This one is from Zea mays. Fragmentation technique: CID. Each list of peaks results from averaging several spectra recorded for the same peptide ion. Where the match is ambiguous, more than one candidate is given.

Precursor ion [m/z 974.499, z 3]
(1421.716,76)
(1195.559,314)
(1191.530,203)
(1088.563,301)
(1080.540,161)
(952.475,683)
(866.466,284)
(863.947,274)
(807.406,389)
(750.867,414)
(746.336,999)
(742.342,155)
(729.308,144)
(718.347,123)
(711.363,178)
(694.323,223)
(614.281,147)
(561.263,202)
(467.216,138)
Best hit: INDAFGQPGYQPVILIDQPLQFYER
Est. probability: 90%
Molecular formula: C136H201N33O39 | Matched intensity: 71% | Order taken from the database: I1-F5, G6-Q7, P8-Q11, P12-I14, P19-L20, Y23-R25
Fragment assignments:
y3 467.216
y4 614.281
y5 742.342
y7 952.475
y8 1080.540
y9 1195.559
y11 1421.716
y11²⁺ 711.363
y18²⁺ 1088.563
b5 561.263
b7 746.336
b11 1191.530
b7-NH3 729.308
a7 718.347